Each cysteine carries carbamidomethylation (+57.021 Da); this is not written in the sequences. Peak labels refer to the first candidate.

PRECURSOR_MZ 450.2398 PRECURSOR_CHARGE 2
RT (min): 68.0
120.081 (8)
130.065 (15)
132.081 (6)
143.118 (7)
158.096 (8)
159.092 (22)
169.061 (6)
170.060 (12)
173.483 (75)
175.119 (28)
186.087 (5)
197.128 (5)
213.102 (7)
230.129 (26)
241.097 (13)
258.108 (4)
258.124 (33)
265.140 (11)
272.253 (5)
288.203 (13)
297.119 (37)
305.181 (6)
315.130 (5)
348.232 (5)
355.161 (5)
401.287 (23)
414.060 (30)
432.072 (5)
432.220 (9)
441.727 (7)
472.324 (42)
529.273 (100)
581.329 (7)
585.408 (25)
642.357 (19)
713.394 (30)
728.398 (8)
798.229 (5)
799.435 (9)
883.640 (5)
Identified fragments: 175.12 y1 +R, 432.22 y4 +GAE, 529.27 y5 +P, 265.14 y5^2+, 642.36 y6 +L, 713.39 y7 +A, 258.12 b2 +WA, 230.13 a2, 441.73 prec-NH3^2+, 258.11 internal-GAE, 355.16 internal-PGAE, 159.09 immonium W
ID: WALPGAER
Confidence in the match: secure
Modified residues: none; Formula: C41H62N12O11; Source protein: 2-C-methyl-D-erythritol 4-phosphate cytidylyltransferase, chloroplastic (CHLRE_16g679669v5, A8JAC5); Neutral mass: 898.465 Da
Likely also present: VAFYLASK (2+), giving 305.18 y3, 581.33 y5, 728.40 y6, 799.44 y7

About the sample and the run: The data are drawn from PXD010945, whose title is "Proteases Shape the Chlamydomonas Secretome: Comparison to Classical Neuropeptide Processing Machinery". The sample material stems from Chlamydomonas reinhardtii. Conditions of this sample: material: soluble secretome of mating gametes; extract: SDS-PAGE gel slice, tryptic digest. Peptides were produced with trypsin as the protease. Instrument and fragmentation method: Orbitrap Fusion, HCD.